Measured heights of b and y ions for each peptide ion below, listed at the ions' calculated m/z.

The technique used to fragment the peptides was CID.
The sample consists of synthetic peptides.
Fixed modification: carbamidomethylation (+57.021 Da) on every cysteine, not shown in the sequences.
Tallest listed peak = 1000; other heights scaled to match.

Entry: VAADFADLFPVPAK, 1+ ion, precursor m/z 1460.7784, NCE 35
-----
m/z = 1104.609, y = 1000, annotation = y10
m/z = 771.476, y = 670, annotation = y7
m/z = 511.324, y = 580, annotation = y5
m/z = 950.462, y = 530, annotation = b9
m/z = 658.392, y = 430, annotation = y6
m/z = 886.503, y = 270, annotation = y8
m/z = 803.393, y = 230, annotation = b8
m/z = 1146.583, y = 160, annotation = b11
m/z = 1290.673, y = 160, annotation = y12
m/z = 1219.636, y = 120, annotation = y11
m/z = 1047.515, y = 100, annotation = b10
m/z = 690.309, y = 80, annotation = b7
m/z = 957.540, y = 80, annotation = y9
m/z = 1314.673, y = 80, annotation = b13
m/z = 1361.710, y = 40, annotation = y13
m/z = 575.282, y = 30, annotation = b6
m/z = 504.245, y = 20, annotation = b5
-----

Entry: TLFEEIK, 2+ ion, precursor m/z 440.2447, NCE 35
-----
m/z = 665.350, y = 1000, annotation = y5
m/z = 215.139, y = 270, annotation = b2
m/z = 518.282, y = 60, annotation = y4
m/z = 260.197, y = 30, annotation = y2
m/z = 333.179, y = 20, annotation = y5²⁺
m/z = 362.207, y = 20, annotation = b3
m/z = 620.293, y = 20, annotation = b5
m/z = 389.239, y = 10, annotation = y3
m/z = 733.377, y = 10, annotation = b6
m/z = 778.435, y = 10, annotation = y6
-----

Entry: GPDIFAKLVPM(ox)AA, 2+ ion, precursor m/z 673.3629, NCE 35
-----
m/z = 941.545, y = 1000, annotation = b9
m/z = 405.180, y = 640, annotation = y4
m/z = 644.852, y = 250, annotation = y12²⁺
m/z = 617.333, y = 110, annotation = y6
m/z = 963.533, y = 100, annotation = y9
m/z = 842.477, y = 90, annotation = b8
m/z = 628.839, y = 80, annotation = b12²⁺
m/z = 504.249, y = 70, annotation = y5
m/z = 593.320, y = 70, annotation = b11²⁺
m/z = 816.465, y = 50, annotation = y8
m/z = 530.261, y = 30, annotation = b5
m/z = 601.298, y = 30, annotation = b6
m/z = 745.428, y = 30, annotation = y7
m/z = 270.108, y = 20, annotation = b3
m/z = 308.127, y = 20, annotation = y3
m/z = 383.193, y = 20, annotation = b4
m/z = 729.393, y = 20, annotation = b7
m/z = 471.276, y = 10, annotation = b9²⁺
m/z = 1038.598, y = 10, annotation = b10
-----

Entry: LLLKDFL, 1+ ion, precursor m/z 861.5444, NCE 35
-----
m/z = 730.450, y = 1000, annotation = b6
m/z = 583.381, y = 490, annotation = b5
m/z = 635.376, y = 370, annotation = y5
m/z = 522.292, y = 260, annotation = y4
m/z = 748.460, y = 90, annotation = y6
m/z = 468.354, y = 80, annotation = b4
m/z = 340.259, y = 60, annotation = b3
-----

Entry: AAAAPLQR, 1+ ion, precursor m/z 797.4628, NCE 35
-----
m/z = 513.314, y = 1000, annotation = y4
m/z = 584.352, y = 371, annotation = y5
m/z = 495.293, y = 257, annotation = b6
m/z = 655.389, y = 229, annotation = y6
m/z = 623.351, y = 200, annotation = b7
m/z = 382.208, y = 143, annotation = b5
m/z = 303.178, y = 114, annotation = y2
m/z = 285.156, y = 86, annotation = b4
m/z = 726.426, y = 57, annotation = y7
-----

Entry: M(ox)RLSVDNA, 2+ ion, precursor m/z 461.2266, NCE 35
-----
m/z = 417.228, y = 1000, annotation = b3
m/z = 603.328, y = 330, annotation = b5
m/z = 718.355, y = 260, annotation = b6
m/z = 387.709, y = 210, annotation = y7²⁺
m/z = 418.193, y = 170, annotation = y4
m/z = 319.125, y = 140, annotation = y3
m/z = 204.098, y = 110, annotation = y2
m/z = 302.168, y = 90, annotation = b5²⁺
m/z = 304.144, y = 80, annotation = b2
m/z = 359.681, y = 80, annotation = b6²⁺
m/z = 504.260, y = 80, annotation = b4
m/z = 618.309, y = 80, annotation = y6
m/z = 505.225, y = 50, annotation = y5
m/z = 774.410, y = 40, annotation = y7
m/z = 832.398, y = 20, annotation = b7
-----

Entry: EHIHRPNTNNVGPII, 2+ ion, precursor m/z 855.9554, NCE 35
-----
m/z = 790.408, y = 1000, annotation = b14²⁺
m/z = 791.434, y = 571, annotation = y14²⁺
m/z = 1038.558, y = 510, annotation = y10
m/z = 1312.651, y = 408, annotation = b11
m/z = 673.353, y = 388, annotation = b5
m/z = 656.829, y = 326, annotation = b11²⁺
m/z = 1194.659, y = 306, annotation = y11
m/z = 685.340, y = 224, annotation = b12²⁺
m/z = 399.260, y = 204, annotation = y4
m/z = 1213.582, y = 204, annotation = b10
m/z = 380.193, y = 184, annotation = b3
m/z = 666.363, y = 184, annotation = y12²⁺
m/z = 722.905, y = 184, annotation = y13²⁺
m/z = 733.866, y = 184, annotation = b13²⁺
m/z = 827.462, y = 184, annotation = y8
m/z = 1331.718, y = 184, annotation = y12
m/z = 1369.672, y = 184, annotation = b12
m/z = 612.372, y = 163, annotation = y6
m/z = 498.329, y = 143, annotation = y5
m/z = 342.239, y = 122, annotation = y3
m/z = 442.728, y = 82, annotation = b7²⁺
m/z = 726.414, y = 82, annotation = y7
m/z = 884.449, y = 82, annotation = b7
m/z = 1444.802, y = 82, annotation = y13
m/z = 267.109, y = 61, annotation = b2
m/z = 517.252, y = 61, annotation = b4
m/z = 770.406, y = 61, annotation = b6
m/z = 597.833, y = 41, annotation = y11²⁺
m/z = 607.295, y = 41, annotation = b10²⁺
m/z = 1099.539, y = 20, annotation = b9
-----

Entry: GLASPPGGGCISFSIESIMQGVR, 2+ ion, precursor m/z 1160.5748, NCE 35
-----
m/z = 996.487, y = 1000, annotation = y19²⁺
m/z = 1040.004, y = 180, annotation = y20²⁺
m/z = 1353.683, y = 80, annotation = y12
m/z = 1119.583, y = 70, annotation = y10
m/z = 919.467, y = 50, annotation = y8
m/z = 1894.915, y = 50, annotation = y18
m/z = 590.308, y = 40, annotation = y5
m/z = 790.424, y = 40, annotation = y7
m/z = 967.467, y = 30, annotation = b11
m/z = 1075.522, y = 30, annotation = y21²⁺
m/z = 1266.651, y = 30, annotation = y11
m/z = 1991.968, y = 30, annotation = y19
m/z = 947.961, y = 20, annotation = y18²⁺
m/z = 1032.551, y = 20, annotation = y9
m/z = 1201.567, y = 20, annotation = b13
m/z = 1401.683, y = 20, annotation = b15
m/z = 1466.767, y = 20, annotation = y13
m/z = 1530.726, y = 20, annotation = b16
m/z = 1626.798, y = 20, annotation = y14
m/z = 1683.819, y = 20, annotation = y15
m/z = 1730.842, y = 20, annotation = b18
m/z = 703.392, y = 10, annotation = y6
m/z = 1054.499, y = 10, annotation = b12
m/z = 1132.064, y = 10, annotation = y22²⁺
m/z = 1740.841, y = 10, annotation = y16
m/z = 1989.941, y = 10, annotation = b20
-----

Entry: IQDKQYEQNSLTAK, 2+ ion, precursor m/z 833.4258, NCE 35
-----
m/z = 1053.521, y = 1000, annotation = y9
m/z = 1181.580, y = 580, annotation = y10
m/z = 712.854, y = 560, annotation = y12²⁺
m/z = 890.458, y = 400, annotation = y8
m/z = 613.330, y = 310, annotation = b5
m/z = 761.415, y = 310, annotation = y7
m/z = 1424.702, y = 300, annotation = y12
m/z = 655.341, y = 270, annotation = y11²⁺
m/z = 776.394, y = 240, annotation = b6
m/z = 905.436, y = 240, annotation = b7
m/z = 633.357, y = 200, annotation = y6
m/z = 1309.675, y = 160, annotation = y11
m/z = 1347.654, y = 110, annotation = b11
m/z = 519.314, y = 100, annotation = y5
m/z = 319.198, y = 90, annotation = y3
m/z = 357.177, y = 90, annotation = b3
m/z = 432.282, y = 90, annotation = y4
m/z = 1033.495, y = 90, annotation = b8
m/z = 1147.538, y = 90, annotation = b9
m/z = 485.272, y = 80, annotation = b4
m/z = 617.789, y = 70, annotation = b10²⁺
m/z = 760.373, y = 70, annotation = b13²⁺
m/z = 1448.702, y = 70, annotation = b12
m/z = 242.150, y = 60, annotation = b2
m/z = 724.854, y = 40, annotation = b12²⁺
m/z = 1234.570, y = 40, annotation = b10
m/z = 1519.739, y = 40, annotation = b13
m/z = 591.293, y = 30, annotation = y10²⁺
m/z = 574.273, y = 20, annotation = b9²⁺
m/z = 527.264, y = 10, annotation = y9²⁺
m/z = 674.331, y = 10, annotation = b11²⁺
m/z = 1552.760, y = 10, annotation = y13
-----

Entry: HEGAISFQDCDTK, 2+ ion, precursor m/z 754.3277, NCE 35
-----
m/z = 1241.547, y = 1000, annotation = y11
m/z = 1000.404, y = 860, annotation = y8
m/z = 1260.495, y = 530, annotation = b11
m/z = 508.251, y = 390, annotation = b5
m/z = 523.218, y = 380, annotation = y4
m/z = 985.437, y = 370, annotation = b9
m/z = 1113.488, y = 360, annotation = y9
m/z = 267.109, y = 280, annotation = b2
m/z = 913.372, y = 270, annotation = y7
m/z = 395.167, y = 230, annotation = b4
m/z = 1370.589, y = 190, annotation = y12
m/z = 248.160, y = 180, annotation = y2
m/z = 638.245, y = 160, annotation = y5
m/z = 870.410, y = 140, annotation = b8
m/z = 1184.525, y = 100, annotation = y10
m/z = 595.283, y = 90, annotation = b6
m/z = 1361.543, y = 80, annotation = b12
m/z = 685.798, y = 70, annotation = y12²⁺
m/z = 742.352, y = 60, annotation = b7
m/z = 766.304, y = 60, annotation = y6
m/z = 324.130, y = 40, annotation = b3
m/z = 363.187, y = 30, annotation = y3
m/z = 1145.468, y = 30, annotation = b10
m/z = 500.706, y = 20, annotation = y8²⁺
m/z = 621.277, y = 20, annotation = y11²⁺
m/z = 681.275, y = 20, annotation = b12²⁺
-----